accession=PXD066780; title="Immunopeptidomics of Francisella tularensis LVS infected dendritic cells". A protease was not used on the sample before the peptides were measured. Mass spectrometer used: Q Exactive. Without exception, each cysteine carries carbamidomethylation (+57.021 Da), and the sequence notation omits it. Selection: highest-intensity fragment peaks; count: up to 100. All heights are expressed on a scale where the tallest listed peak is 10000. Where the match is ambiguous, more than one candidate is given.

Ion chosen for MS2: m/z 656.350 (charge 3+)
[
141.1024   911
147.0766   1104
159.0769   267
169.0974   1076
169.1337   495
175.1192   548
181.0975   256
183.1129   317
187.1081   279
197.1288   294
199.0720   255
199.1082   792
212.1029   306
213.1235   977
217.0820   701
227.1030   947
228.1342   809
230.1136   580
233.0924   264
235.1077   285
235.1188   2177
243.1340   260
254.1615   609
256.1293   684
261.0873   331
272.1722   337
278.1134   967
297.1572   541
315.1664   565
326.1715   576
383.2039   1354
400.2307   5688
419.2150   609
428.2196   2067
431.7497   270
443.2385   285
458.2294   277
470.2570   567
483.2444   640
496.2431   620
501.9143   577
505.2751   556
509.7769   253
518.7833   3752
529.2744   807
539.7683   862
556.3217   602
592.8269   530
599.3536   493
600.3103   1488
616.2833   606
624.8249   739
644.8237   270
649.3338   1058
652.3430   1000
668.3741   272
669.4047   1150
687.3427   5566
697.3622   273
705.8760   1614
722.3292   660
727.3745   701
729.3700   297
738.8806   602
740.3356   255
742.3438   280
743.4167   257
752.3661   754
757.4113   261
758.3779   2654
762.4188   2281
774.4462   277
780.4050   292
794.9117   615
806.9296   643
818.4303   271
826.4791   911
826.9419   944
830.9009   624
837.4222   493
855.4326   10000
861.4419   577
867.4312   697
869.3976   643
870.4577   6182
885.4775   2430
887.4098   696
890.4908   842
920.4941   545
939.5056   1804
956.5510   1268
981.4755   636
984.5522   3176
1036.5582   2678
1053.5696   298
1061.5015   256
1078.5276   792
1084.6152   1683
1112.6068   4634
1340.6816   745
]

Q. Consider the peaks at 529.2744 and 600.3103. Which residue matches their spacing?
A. With a residue mass of 71.0371, alanine (A) matches the gap of 71.0359.

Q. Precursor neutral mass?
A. 1966.028 Da, i.e. (m/z − 1.00728) × 3.

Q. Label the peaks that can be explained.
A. int(PA-CO) = 141.1024, y1 = 147.0766, int(SA) = 159.0769, int(PA) = 169.0974, int(VS) = 187.1081, int(SE-H2O) = 199.0720, int(EP-CO) = 199.1082, int(ASA-H2O) = 212.1029, int(SE) = 217.0820, int(EP) = 227.1030, b3 = 228.1342, int(ASA) = 230.1136, int(EL) = 243.1340, int(PR) = 254.1615, int(PAS) = 256.1293, b4-H2O = 297.1572, b4 = 315.1664, y3-NH3 = 383.2039, y3 = 400.2307, y8-H2O 2+ = 419.2150, y8 2+ = 428.2196, int(RSAQ) = 443.2385, y9-H2O 2+ = 483.2444, y4 = 529.2744, y5 = 600.3103, y12 2+ = 649.3338, y6 = 687.3427, y13-NH3 2+ = 697.3622, y13 2+ = 705.8760, y7 = 758.3779, y14 2+ = 762.4188, y15-NH3 2+ = 818.4303, b8 = 826.4791, y15 2+ = 826.9419, y8-H2O = 837.4222, y8 = 855.4326, y16 2+ = 870.4577, a10 = 956.5510, b10 = 984.5522, a11 = 1084.6152, b11 = 1112.6068

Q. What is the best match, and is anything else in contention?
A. {"GAVSELLRSAQPASAEPRQ": "very strong, 99%"}

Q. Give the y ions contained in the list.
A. y1, y3, y4, y5, y6, y7, y8, y12, y13, y14, y15 and y16.

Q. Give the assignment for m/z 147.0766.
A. The ion at m/z 147.0766 is y1, corresponding to the last residue (Q), charge 1+.

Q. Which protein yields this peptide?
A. Talin-1 (Tln1, P26039, Mus musculus), residues 617 to 635.